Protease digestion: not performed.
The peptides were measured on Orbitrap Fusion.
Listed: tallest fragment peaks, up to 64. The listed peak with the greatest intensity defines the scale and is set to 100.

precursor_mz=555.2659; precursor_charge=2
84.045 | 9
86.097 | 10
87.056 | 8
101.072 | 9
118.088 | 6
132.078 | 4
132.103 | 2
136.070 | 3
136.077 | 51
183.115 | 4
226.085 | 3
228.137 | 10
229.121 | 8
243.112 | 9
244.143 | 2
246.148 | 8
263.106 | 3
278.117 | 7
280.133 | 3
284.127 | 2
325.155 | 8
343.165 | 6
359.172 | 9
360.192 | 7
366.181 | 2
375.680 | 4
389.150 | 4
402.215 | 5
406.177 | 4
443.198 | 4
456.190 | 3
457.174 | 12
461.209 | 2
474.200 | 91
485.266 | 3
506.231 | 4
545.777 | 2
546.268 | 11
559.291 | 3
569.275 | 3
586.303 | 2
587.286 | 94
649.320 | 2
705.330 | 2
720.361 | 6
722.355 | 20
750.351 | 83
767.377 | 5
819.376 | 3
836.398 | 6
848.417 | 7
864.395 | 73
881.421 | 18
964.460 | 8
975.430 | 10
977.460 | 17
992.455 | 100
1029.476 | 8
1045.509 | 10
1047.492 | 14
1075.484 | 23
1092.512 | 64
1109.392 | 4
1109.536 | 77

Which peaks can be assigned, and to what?
118.09: y1+, 246.15: y2+, 360.19: y3+, 244.14: b2+, 359.17: b3+, 474.20: b4+, 587.29: b5+, 750.35: b6+, 375.68: b6++, 864.40: b7+, 992.46: b8+, 228.14: y2-H2O+, 229.12: y2-NH3+, 343.17: y3-NH3+, 506.23: y4-NH3+, 456.19: b4-H2O+, 457.17: b4-NH3+, 569.28: b5-H2O+, 975.43: b8-NH3+, 559.29: a5+, 722.36: a6+, 836.40: a7+, 964.46: a8+, 546.27: precursor-H2O++, 1109.54: precursor+, 243.11: int(NQ), 278.12: int(YN), 406.18: int(YNQ), 84.05: imm. Q-NH3, 86.10: imm. L/I, 87.06: imm. N, 101.07: imm. Q, 136.08: imm. Y

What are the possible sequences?
RSDDIYNQV, 0.99

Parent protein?
WASH complex subunit 5 (WASHC5, Q12768), residues 230 to 238.

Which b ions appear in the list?
b2, b3, b4, b5, b6, b7 and b8.

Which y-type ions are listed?
y1, y2 and y3.